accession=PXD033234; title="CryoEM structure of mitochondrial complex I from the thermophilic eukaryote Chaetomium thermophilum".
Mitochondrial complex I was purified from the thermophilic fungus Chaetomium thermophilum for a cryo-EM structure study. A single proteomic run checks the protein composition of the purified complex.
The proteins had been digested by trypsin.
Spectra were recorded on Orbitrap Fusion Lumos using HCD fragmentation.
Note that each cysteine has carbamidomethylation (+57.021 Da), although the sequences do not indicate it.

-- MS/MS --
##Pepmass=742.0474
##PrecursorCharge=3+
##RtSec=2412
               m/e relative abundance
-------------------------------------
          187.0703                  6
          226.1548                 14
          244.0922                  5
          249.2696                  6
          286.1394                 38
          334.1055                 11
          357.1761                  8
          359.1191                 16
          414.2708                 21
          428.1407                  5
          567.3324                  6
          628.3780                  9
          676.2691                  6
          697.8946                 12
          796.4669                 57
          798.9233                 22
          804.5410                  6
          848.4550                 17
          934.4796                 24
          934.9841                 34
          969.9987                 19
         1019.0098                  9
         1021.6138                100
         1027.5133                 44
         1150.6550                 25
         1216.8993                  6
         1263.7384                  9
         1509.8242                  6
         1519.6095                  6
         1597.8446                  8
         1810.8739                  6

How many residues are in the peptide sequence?
Length: 22 residues.

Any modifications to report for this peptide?
No, nothing to report.

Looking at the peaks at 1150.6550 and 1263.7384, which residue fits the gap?
The step is 113.0834; leucine or isoleucine (L/I) has residue mass 113.0841 and matches it.

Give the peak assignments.
y6: 628.3780
y8: 796.4669
y10: 1021.6138
y11: 1150.6550
y12: 1263.7384
y13(2+): 697.8946
y15(2+): 798.9233
y16(2+): 848.4550
y18(2+): 934.4796
y19(2+): 969.9987
y20(2+): 1027.5133
b3: 286.1394
b4: 357.1761
internal DA: 187.0703
internal PK: 226.1548
internal DAG: 244.0922
internal SDM: 334.1055
internal DAGD: 359.1191
y18(2+)+i: 934.9841

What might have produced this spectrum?
AVDAGDVSDMLEPKPAGPSVLR
ID confidence: 99%
Next best: none in contention

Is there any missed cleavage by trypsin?
No, none.

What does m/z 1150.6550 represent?
m/z 1150.6550, ion y11, the last 11 residues (EPKPAGPSVLR), charge 1+.

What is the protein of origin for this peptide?
Uncharacterized protein (CTHT_0060120, G0SEY3, Chaetomium thermophilum), residues 171 to 192.

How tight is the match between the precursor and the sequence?
The calculated m/z comes out at 742.0475, for an error of -0.1 ppm.